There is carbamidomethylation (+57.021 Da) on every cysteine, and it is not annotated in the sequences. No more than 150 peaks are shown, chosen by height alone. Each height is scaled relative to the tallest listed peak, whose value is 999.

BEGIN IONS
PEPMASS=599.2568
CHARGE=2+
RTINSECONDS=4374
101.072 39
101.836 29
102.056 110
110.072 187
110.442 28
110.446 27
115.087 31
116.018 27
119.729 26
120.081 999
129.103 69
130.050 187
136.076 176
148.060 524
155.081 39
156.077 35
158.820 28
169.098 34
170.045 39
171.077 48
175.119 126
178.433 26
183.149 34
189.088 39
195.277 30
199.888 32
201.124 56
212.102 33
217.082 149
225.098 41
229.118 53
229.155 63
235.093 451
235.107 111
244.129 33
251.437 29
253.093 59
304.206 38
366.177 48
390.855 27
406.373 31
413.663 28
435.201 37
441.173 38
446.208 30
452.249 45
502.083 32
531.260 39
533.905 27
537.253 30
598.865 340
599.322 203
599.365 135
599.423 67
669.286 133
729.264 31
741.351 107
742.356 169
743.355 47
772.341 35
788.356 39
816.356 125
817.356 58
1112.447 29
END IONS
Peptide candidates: {"LDHSTDFFSE": "confident"}
Theoretical neutral mass: 1196.4986 Da
Bond coverage: 6 of 9
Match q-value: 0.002
Explained peaks:
mz,ion
102.056,imm E
110.072,imm H
120.081,imm F
130.050,y1-H2O
148.060,y1
171.077,int. ST-H2O
189.088,int. ST
201.124,a2
217.082,y2-H2O
225.098,int. HS
229.118,b2
235.093,y2
235.107,int. FS
253.093,int. DH
366.177,b3
435.201,b4-H2O
441.173,int. DHST
669.286,b6
788.356,a7
816.356,b7
817.356,b7 13C

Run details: Organism: Homo sapiens. Conditions of this sample: material: brain microvessels; extract: tryptic peptides (FASP). Proteins were digested with trypsin. Mass spectrometer Q Exactive HF, fragmentation HCD.